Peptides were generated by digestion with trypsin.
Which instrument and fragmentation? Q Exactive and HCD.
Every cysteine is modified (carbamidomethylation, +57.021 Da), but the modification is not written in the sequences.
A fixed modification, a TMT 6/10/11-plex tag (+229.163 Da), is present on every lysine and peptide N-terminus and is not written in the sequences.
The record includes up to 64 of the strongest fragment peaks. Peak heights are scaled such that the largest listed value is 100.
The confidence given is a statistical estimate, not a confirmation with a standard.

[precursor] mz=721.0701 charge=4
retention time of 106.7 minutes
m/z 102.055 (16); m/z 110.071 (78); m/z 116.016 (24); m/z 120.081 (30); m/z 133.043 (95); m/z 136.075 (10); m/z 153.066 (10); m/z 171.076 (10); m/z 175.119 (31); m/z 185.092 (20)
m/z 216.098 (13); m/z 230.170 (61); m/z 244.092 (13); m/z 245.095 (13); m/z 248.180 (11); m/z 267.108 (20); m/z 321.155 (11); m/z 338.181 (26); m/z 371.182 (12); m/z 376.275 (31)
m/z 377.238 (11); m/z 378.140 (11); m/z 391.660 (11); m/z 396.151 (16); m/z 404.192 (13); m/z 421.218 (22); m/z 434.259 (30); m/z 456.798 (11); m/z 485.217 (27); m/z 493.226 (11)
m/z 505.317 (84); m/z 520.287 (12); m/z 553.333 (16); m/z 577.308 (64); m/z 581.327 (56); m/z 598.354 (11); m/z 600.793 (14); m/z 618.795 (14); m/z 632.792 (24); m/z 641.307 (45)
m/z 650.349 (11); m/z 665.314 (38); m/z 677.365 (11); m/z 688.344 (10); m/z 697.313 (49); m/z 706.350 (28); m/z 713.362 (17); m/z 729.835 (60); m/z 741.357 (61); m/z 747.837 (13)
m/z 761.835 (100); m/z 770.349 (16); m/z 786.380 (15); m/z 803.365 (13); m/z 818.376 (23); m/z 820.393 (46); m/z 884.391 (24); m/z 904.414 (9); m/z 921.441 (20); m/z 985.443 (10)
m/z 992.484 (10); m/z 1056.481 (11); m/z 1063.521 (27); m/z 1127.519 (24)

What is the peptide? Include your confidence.
FGFCPM(+15.99)AAHEEICTTNEGVM(+15.99)YR (confidence 99%)

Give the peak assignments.
761.835 -> b11++; 133.043 -> immonium C(cam); 110.071 -> immonium H; 577.308 -> y5-CH4SO; 230.170 -> whole tag; 741.357 -> b4; 581.327 -> b3; 697.313 -> b10++; 820.393 -> b5-H2O; 641.307 -> y5; 175.119 -> y1; 120.081 -> immonium F; 434.259 -> b2; 706.350 -> y6-CH4SO; 485.217 -> y3; 1063.521 -> b8-CH4SO; 338.181 -> y2; 632.792 -> b9++; 884.391 -> y7; 1127.519 -> b8; 818.376 -> b12++; 421.218 -> y3-CH4SO; 921.441 -> y8-CH4SO; 267.108 -> internal HE; 713.362 -> a4; 396.151 -> internal HEE; 770.349 -> y6; 102.055 -> immonium E; 553.333 -> a3; 216.098 -> internal TN; 245.095 -> internal PM(+15.99); 244.092 -> internal NE; 520.287 -> y4-CH4SO; 1056.481 -> b7; 493.226 -> y8++; 321.155 -> y5++; 377.238 -> b1; 378.140 -> internal HEE-H2O; 992.484 -> b7-CH4SO; 136.075 -> immonium Y; 985.443 -> b6

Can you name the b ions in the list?
b1, b2, b3, b4, b6, b7, b8, b9, b10, b11 and b12.

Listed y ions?
y1, y2, y3, y5, y6, y7 and y8.